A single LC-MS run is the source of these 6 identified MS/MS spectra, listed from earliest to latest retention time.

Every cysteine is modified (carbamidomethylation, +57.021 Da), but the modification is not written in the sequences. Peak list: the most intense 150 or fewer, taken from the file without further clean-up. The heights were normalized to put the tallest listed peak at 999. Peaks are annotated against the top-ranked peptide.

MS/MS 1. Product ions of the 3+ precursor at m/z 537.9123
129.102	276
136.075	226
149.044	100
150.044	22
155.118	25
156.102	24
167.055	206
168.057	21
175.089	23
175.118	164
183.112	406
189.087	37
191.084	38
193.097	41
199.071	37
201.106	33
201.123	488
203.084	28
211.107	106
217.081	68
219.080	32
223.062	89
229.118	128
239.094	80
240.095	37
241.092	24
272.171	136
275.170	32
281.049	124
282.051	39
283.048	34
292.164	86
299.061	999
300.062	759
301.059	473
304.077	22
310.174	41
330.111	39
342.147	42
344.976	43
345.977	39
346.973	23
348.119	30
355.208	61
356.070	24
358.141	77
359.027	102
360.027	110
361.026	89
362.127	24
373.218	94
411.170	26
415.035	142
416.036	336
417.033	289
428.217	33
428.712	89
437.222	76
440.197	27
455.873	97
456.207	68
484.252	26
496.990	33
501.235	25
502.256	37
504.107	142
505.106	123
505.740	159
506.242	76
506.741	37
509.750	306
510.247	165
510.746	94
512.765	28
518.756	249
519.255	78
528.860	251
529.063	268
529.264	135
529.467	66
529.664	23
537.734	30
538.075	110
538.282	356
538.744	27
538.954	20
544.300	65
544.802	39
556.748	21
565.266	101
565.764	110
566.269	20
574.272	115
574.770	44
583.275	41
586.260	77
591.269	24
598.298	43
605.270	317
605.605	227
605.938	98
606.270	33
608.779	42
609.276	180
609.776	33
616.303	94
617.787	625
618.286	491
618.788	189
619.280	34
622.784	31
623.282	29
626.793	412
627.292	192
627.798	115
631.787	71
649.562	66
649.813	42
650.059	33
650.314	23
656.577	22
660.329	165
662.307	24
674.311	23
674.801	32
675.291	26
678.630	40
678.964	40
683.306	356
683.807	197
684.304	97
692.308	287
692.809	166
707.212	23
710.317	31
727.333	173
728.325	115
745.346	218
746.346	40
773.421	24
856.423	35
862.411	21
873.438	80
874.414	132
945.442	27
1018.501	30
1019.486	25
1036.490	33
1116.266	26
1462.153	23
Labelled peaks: 175.118 [y1 +R], 272.171 [y2 +P], 373.218 [y3 +T], 502.256 [y4 +E], 616.303 [y5 +N], 745.346 [y6 +E], 873.438 [y7 +K], 437.222 [y7++], 1036.490 [y8 +Y], 518.756 [y8++], 583.275 [y9++ +E], 626.793 [y10++ +S], 692.308 [y11++ +M], 229.118 [b2 +Q[+0.9840]V], 355.208 [y3-H2O], 484.252 [y4-H2O], 598.298 [y5-H2O], 727.333 [y6-H2O], 728.325 [y6-NH3], 428.217 [y7-H2O++], 428.712 [y7-NH3++], 1018.501 [y8-H2O], 1019.486 [y8-NH3], 509.750 [y8-H2O++], 574.272 [y9-H2O++], 617.787 [y10-H2O++], 683.306 [y11-H2O++], 211.107 [b2-H2O], 342.147 [b3-H2O], 201.123 [a2], 330.111 [MSE-H2O internal], 348.119 [MSE internal], 136.075 [imm(Y)], 519.255 [y8++ isotope], 574.770 [y9-H2O++ isotope], 618.286 [y10-H2O++ isotope], 618.788 [y10-H2O++ 2nd isotope], 627.292 [y10++ isotope], 627.798 [y10++ 2nd isotope], 683.807 [y11-H2O++ isotope], 684.304 [y11-H2O++ 2nd isotope], 692.809 [y11++ isotope], 746.346 [y6 isotope]
Ranked matches: {"Q[+0.9840]VMSEYKENETPR": "99%"}
PTMs: deamidation on Q1
Bonds covered: 11 of 12

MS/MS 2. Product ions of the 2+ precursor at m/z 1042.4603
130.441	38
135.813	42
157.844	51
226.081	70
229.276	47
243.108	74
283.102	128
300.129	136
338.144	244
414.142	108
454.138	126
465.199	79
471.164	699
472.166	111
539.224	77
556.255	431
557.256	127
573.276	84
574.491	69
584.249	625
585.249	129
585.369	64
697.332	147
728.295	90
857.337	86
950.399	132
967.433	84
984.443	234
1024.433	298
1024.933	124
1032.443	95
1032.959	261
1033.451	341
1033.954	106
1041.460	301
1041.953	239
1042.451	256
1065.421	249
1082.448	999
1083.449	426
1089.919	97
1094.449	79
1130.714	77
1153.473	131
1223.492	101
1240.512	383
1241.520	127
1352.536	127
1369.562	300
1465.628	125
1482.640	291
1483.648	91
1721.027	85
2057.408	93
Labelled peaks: 728.295 [y6], 857.337 [y7 +E], 1082.448 [y9 +PQ], 1240.512 [y11 +SA], 1369.562 [y12 +E], 1482.640 [y13 +I], 243.108 [b2 +QN], 300.129 [b3 +G], 1065.421 [y9-NH3], 1223.492 [y11-NH3], 1352.536 [y12-NH3], 1465.628 [y13-NH3], 226.081 [b2-NH3], 283.102 [b3-NH3], 414.142 [b4-NH3], 471.164 [b5-NH3], 584.249 [b6-NH3], 697.332 [b7-NH3], 984.443 [b10-NH3], 1032.959 [prec-H2O++], 1041.953 [prec++], 472.166 [b5-NH3 isotope], 585.249 [b6-NH3 isotope], 1042.451 [prec++ isotope], 1083.449 [y9 isotope], 1241.520 [y11 isotope], 1483.648 [y13 isotope]
Ranked matches: {"QNGMGIIESAPQEHTNNEN selected as M+1": "90%"}
PTMs: none
Bonds covered: 8 of 18

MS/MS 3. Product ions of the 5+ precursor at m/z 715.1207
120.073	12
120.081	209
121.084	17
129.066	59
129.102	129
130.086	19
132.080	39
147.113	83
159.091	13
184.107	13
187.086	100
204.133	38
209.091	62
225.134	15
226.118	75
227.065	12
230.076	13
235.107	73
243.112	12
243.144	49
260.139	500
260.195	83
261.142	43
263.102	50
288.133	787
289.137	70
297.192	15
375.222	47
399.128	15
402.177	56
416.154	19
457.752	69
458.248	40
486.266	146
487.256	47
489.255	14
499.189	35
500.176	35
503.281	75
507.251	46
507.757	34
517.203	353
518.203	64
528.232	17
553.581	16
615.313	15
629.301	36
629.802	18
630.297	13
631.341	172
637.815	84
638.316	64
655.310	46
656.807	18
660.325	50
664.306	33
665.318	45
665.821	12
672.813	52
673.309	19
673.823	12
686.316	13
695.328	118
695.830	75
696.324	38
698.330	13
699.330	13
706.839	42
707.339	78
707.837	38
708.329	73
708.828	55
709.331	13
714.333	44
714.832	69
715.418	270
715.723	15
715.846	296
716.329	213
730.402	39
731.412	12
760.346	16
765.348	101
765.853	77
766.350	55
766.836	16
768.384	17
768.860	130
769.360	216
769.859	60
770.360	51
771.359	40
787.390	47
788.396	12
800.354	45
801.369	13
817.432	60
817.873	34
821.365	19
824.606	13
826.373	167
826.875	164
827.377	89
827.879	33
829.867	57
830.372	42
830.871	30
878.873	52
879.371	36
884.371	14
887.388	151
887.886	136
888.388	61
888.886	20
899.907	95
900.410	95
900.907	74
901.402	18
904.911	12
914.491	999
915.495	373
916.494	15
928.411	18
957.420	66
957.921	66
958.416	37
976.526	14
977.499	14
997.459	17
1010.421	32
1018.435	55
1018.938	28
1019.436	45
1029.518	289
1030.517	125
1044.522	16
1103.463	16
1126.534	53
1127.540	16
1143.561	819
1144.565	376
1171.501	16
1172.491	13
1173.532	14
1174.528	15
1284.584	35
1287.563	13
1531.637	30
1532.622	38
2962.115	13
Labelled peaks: 147.113 [y1 +K], 204.133 [y2 +G], 486.266 [y5 +PAN], 615.313 [y6 +E], 787.390 [y8 +AT], 458.248 [y9++ +K], 1044.522 [y10 +E], 637.815 [y12++ +TE], 695.328 [y13++ +D], 768.860 [y14++ +F], 826.373 [y15++ +D], 899.907 [y16++ +F], 957.420 [y17++ +D], 243.144 [b2 +NK], 507.251 [b9++], 629.301 [b11++ +PM[+15.9949]], 672.813 [b12++ +S], 708.329 [b13++ +A], 765.348 [b14++ +N], 829.867 [b15++ +E], 553.581 [b15+++], 887.388 [b16++ +D], 1018.435 [b18++ +FD], 129.102 [y1-H2O], 130.086 [y1-NH3], 699.330 [y7-NH3], 686.316 [y13-H2O++], 760.346 [y14-NH3++], 225.134 [b2-H2O], 226.118 [b2-NH3], 664.306 [b12-NH3++], 821.365 [b15-NH3++], 878.873 [b16-NH3++], 517.203 [PM[+15.9949]SAN internal], 528.232 [PSIDD internal], 120.081 [imm(F)], 121.084 [imm(F) isotope], 507.757 [b9++ isotope], 518.203 [PM[+15.9949]SAN internal isotope], 629.802 [b11++ isotope], 638.316 [y12++ isotope], 673.309 [b12++ isotope], 695.830 [y13++ isotope], 708.828 [b13++ isotope], 709.331 [b13++ 2nd isotope], 765.853 [b14++ isotope], 766.350 [b14++ 2nd isotope], 769.360 [y14++ isotope], 769.859 [y14++ 2nd isotope], 770.360 [y14++ 3rd isotope], 788.396 [y8 isotope], 826.875 [y15++ isotope], 827.377 [y15++ 2nd isotope], 827.879 [y15++ 3rd isotope], 830.372 [b15++ isotope], 830.871 [b15++ 2nd isotope], 879.371 [b16-NH3++ isotope], 887.886 [b16++ isotope], 888.388 [b16++ 2nd isotope], 888.886 [b16++ 3rd isotope], 900.410 [y16++ isotope], 900.907 [y16++ 2nd isotope], 901.402 [y16++ 3rd isotope], 957.921 [y17++ isotope], 958.416 [y17++ 2nd isotope], 1018.938 [b18++ isotope], 1019.436 [b18++ 2nd isotope]
Ranked matches: {"NKPSIDDSRPM[+15.9949]SANEDFDFDTEEKATEPANGK": "99%"}
PTMs: oxidation on M11
Bonds covered: 19 of 31

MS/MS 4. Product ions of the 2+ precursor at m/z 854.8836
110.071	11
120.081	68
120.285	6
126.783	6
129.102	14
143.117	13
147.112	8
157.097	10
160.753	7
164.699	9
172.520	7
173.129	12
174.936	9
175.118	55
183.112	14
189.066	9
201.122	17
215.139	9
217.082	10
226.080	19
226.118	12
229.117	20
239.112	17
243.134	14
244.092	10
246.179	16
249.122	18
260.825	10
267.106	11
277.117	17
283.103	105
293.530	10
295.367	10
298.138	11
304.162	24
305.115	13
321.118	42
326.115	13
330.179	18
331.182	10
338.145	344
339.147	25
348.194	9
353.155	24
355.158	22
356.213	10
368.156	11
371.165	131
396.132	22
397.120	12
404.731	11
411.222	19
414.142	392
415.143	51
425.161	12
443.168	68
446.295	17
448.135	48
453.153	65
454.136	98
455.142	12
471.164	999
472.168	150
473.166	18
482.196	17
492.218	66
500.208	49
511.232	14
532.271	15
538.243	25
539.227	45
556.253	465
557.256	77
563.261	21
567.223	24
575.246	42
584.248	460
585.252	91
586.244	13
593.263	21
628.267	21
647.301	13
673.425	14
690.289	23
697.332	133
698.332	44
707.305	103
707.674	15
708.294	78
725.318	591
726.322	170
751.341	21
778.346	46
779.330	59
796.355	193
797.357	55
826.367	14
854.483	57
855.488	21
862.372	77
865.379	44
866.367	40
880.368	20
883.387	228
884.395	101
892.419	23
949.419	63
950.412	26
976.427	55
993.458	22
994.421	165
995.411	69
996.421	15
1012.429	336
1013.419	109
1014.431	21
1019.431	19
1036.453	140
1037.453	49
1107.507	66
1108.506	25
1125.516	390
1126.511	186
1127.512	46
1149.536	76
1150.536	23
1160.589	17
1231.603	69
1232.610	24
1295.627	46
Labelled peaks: 371.165 [y3 +HTN], 500.208 [y4 +E], 628.267 [y5 +Q], 725.318 [y6 +P], 796.355 [y7 +A], 883.387 [y8 +S], 1012.429 [y9 +E], 1125.516 [y10 +I], 563.261 [y10++], 1295.627 [y12 +GI], 226.080 [b2 +[-17.0265]-QN], 283.103 [b3 +G], 414.142 [b4 +M], 471.164 [b5 +G], 584.248 [b6 +I], 697.332 [b7 +I], 826.367 [b8 +E], 217.082 [y2-NH3], 353.155 [y3-H2O], 482.196 [y4-H2O], 707.305 [y6-H2O], 708.294 [y6-NH3], 778.346 [y7-H2O], 779.330 [y7-NH3], 865.379 [y8-H2O], 866.367 [y8-NH3], 994.421 [y9-H2O], 995.411 [y9-NH3], 1107.507 [y10-H2O], 396.132 [b4-H2O], 397.120 [b4-NH3], 453.153 [b5-H2O], 454.136 [b5-NH3], 567.223 [b6-NH3], 443.168 [a5], 556.253 [a6], 215.139 [IE-CO internal], 226.118 [PQ internal], 239.112 [HT internal], 243.134 [IE internal], 267.106 [EH internal], 355.158 [PQE internal], 368.156 [EHT internal], 492.218 [PQEH internal], 593.263 [PQEHT internal], 110.071 [imm(H)], 415.143 [b4 isotope], 455.142 [b5-NH3 isotope], 472.168 [b5 isotope], 557.256 [a6 isotope], 585.252 [b6 isotope], 698.332 [b7 isotope], 726.322 [y6 isotope], 797.357 [y7 isotope], 884.395 [y8 isotope], 996.421 [y9-NH3 isotope], 1108.506 [y10-H2O isotope], 1126.511 [y10 isotope], 1127.512 [y10 2nd isotope]
Ranked matches: {"[-17.0265]-QNGMGIIESAPQEHTN": "99%"}
PTMs: cyclisation to pyroglutamate on the N-terminus
Bonds covered: 12 of 15

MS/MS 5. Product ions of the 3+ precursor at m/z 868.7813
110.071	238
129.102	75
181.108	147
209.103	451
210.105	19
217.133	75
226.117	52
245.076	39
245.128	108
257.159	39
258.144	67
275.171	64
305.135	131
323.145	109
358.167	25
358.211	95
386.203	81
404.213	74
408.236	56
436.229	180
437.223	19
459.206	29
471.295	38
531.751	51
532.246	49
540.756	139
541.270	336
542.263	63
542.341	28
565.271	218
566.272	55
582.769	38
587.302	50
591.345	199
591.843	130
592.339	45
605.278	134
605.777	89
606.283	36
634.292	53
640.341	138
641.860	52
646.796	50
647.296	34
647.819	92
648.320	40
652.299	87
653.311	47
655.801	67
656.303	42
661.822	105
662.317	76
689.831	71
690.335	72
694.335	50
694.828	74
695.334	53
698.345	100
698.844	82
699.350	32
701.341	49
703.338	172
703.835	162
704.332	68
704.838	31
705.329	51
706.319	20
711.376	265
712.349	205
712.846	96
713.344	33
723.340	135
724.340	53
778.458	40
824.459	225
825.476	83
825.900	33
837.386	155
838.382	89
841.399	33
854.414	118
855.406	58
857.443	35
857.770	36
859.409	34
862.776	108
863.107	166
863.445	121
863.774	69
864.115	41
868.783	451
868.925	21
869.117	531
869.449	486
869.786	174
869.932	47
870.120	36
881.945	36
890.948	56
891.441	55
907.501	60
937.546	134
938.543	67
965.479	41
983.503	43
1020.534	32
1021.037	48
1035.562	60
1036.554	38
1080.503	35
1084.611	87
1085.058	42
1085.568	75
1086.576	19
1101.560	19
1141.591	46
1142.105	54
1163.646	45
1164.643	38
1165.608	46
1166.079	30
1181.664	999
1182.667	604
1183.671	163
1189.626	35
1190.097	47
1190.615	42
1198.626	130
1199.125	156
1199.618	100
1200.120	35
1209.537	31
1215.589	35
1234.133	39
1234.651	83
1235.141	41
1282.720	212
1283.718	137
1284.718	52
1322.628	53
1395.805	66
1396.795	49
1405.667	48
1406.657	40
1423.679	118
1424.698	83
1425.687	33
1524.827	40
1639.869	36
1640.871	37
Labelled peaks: 275.171 [y2 +QK], 404.213 [y3 +E], 541.270 [y4 +H], 640.341 [y5 +V], 711.376 [y6 +A], 824.459 [y7 +L], 937.546 [y8 +L], 1084.611 [y9 +F], 1181.664 [y10 +P], 1282.720 [y11 +T], 641.860 [y11++], 1395.805 [y12 +L], 1524.827 [y13 +E], 1639.869 [y14 +D], 1020.534 [y18++], 1085.058 [y19++ +E], 1141.591 [y20++ +I], 1198.626 [y21++ +N], 1234.133 [y22++ +A], 209.103 [b2 +HA], 323.145 [b3 +N], 436.229 [b4 +I], 565.271 [b5 +E], 652.299 [b6 +S], 723.340 [b7 +A], 837.386 [b8 +N], 965.479 [b9 +K], 1080.503 [b10 +D], 540.756 [b10++], 1209.537 [b11 +E], 605.278 [b11++], 1322.628 [b12 +L], 661.822 [b12++], 1423.679 [b13 +T], 712.349 [b13++], 890.948 [b16++ +PFL], 129.102 [y1-H2O], 257.159 [y2-H2O], 258.144 [y2-NH3], 386.203 [y3-H2O], 1163.646 [y10-H2O], 1189.626 [y21-H2O++], 1190.097 [y21-NH3++], 305.135 [b3-H2O], 634.292 [b6-H2O], 706.319 [b7-NH3], 531.751 [b10-H2O++], 532.246 [b10-NH3++], 1405.667 [b13-H2O], 703.338 [b13-H2O++], 825.900 [b15-NH3++], 881.945 [b16-H2O++], 181.108 [a2], 408.236 [a4], 862.776 [prec-H2O+++], 868.783 [prec+++], 217.133 [PF-CO internal], 245.076 [DE internal], 245.128 [PF internal], 358.211 [PFL internal], 459.206 [DELT internal], 471.295 [PFLL internal], 110.071 [imm(H)], 210.105 [b2 isotope], 566.272 [b5 isotope], 605.777 [b11++ isotope], 606.283 [b11++ 2nd isotope], 662.317 [b12++ isotope], 703.835 [b13-H2O++ isotope], 704.332 [b13-H2O++ 2nd isotope], 704.838 [b13-H2O++ 3rd isotope], 712.846 [b13++ isotope], 713.344 [b13++ 2nd isotope], 724.340 [b7 isotope], 838.382 [b8 isotope], 863.107 [prec-H2O+++ isotope], 863.445 [prec-H2O+++ 2nd isotope], 863.774 [prec-H2O+++ 3rd isotope], 869.117 [prec+++ isotope], 869.449 [prec+++ 2nd isotope], 869.786 [prec+++ 3rd isotope], 891.441 [b16++ isotope], 938.543 [y8 isotope], 1021.037 [y18++ isotope], 1085.568 [y19++ isotope], 1164.643 [y10-H2O isotope], 1182.667 [y10 isotope], 1183.671 [y10 2nd isotope], 1199.125 [y21++ isotope], 1199.618 [y21++ 2nd isotope], 1200.120 [y21++ 3rd isotope], 1283.718 [y11 isotope], 1284.718 [y11 2nd isotope], 1640.871 [y14 isotope]
Ranked matches: {"HANIESANKDELTPFLLAVHEQK": "99%"}
PTMs: none
Bonds covered: 21 of 22

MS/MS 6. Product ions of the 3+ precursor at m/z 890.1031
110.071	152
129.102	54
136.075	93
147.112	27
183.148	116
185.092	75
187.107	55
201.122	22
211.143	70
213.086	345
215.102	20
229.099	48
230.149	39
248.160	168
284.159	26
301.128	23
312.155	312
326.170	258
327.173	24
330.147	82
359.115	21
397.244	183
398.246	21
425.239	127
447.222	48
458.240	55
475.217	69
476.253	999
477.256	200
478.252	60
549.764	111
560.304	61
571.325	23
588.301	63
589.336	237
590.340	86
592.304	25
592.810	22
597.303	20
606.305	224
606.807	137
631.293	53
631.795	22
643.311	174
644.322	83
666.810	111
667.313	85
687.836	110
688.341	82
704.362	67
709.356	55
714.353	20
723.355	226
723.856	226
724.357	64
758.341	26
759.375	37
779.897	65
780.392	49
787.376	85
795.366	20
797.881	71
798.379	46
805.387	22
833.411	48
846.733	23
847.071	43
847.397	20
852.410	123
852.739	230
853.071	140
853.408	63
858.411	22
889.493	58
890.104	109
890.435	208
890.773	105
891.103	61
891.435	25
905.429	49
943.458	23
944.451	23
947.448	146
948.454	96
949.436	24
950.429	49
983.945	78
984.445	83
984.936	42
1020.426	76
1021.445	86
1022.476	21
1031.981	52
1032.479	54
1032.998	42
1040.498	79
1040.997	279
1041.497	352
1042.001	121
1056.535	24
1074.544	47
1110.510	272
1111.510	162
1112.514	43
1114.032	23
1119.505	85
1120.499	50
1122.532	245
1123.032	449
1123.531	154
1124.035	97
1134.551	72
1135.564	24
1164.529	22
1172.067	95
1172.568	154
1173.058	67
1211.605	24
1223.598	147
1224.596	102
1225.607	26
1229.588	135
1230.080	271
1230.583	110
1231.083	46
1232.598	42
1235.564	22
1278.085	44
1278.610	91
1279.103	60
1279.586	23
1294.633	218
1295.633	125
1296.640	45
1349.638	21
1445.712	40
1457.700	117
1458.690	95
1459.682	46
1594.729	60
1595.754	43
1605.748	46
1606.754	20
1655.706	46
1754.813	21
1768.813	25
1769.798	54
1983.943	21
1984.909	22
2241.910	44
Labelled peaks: 147.112 [y1 +K], 248.160 [y2 +T], 476.253 [y4 +PM], 589.336 [y5 +I], 704.362 [y6 +D], 833.411 [y7 +E], 947.448 [y8 +N], 1110.510 [y9 +Y], 1223.598 [y10 +I], 1294.633 [y11 +A], 1457.700 [y12 +Y], 797.881 [y13++ +H], 1040.997 [y18++], 1122.532 [y19++ +Y], 1172.067 [y20++ +V], 1229.588 [y21++ +D], 852.410 [y22+++ +P], 211.143 [b2 +LP], 326.170 [b3 +D], 425.239 [b4 +V], 588.301 [b5 +Y], 1074.544 [b10], 1211.605 [b11 +H], 606.305 [b11++], 687.836 [b12++ +Y], 1445.712 [b13 +A], 723.355 [b13++], 779.897 [b14++ +I], 129.102 [y1-H2O], 230.149 [y2-H2O], 458.240 [y4-H2O], 571.325 [y5-H2O], 943.458 [b9-H2O], 1056.535 [b10-H2O], 597.303 [b11-H2O++], 714.353 [b13-H2O++], 183.148 [a2], 397.244 [a4], 560.304 [a5], 890.104 [prec+++], 185.092 [PD-CO internal], 187.107 [DV-CO internal], 213.086 [PD internal], 215.102 [DV internal], 229.099 [PM internal], 301.128 [HY internal], 312.155 [PDV internal], 330.147 [PMT internal], 475.217 [PDVY internal], 110.071 [imm(H)], 136.075 [imm(Y)], 327.173 [b3 isotope], 398.246 [a4 isotope], 477.256 [y4 isotope], 590.340 [y5 isotope], 606.807 [b11++ isotope], 688.341 [b12++ isotope], 723.856 [b13++ isotope], 724.357 [b13++ 2nd isotope], 780.392 [b14++ isotope], 798.379 [y13++ isotope], 852.739 [y22+++ isotope], 853.071 [y22+++ 2nd isotope], 853.408 [y22+++ 3rd isotope], 890.435 [prec+++ isotope], 890.773 [prec+++ 2nd isotope], 891.103 [prec+++ 3rd isotope], 948.454 [y8 isotope], 1041.497 [y18++ isotope], 1042.001 [y18++ 2nd isotope], 1111.510 [y9 isotope], 1112.514 [y9 2nd isotope], 1123.032 [y19++ isotope], 1123.531 [y19++ 2nd isotope], 1124.035 [y19++ 3rd isotope], 1172.568 [y20++ isotope], 1224.596 [y10 isotope], 1225.607 [y10 2nd isotope], 1230.080 [y21++ isotope], 1230.583 [y21++ 2nd isotope], 1231.083 [y21++ 3rd isotope], 1295.633 [y11 isotope], 1296.640 [y11 2nd isotope]
Ranked matches: {"LPDVYGNTTLHYAIYNEDIPMTK": "99%"}
PTMs: none
Bonds covered: 17 of 22

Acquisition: Biological source: Homo sapiens. Peptides were fragmented with HCD.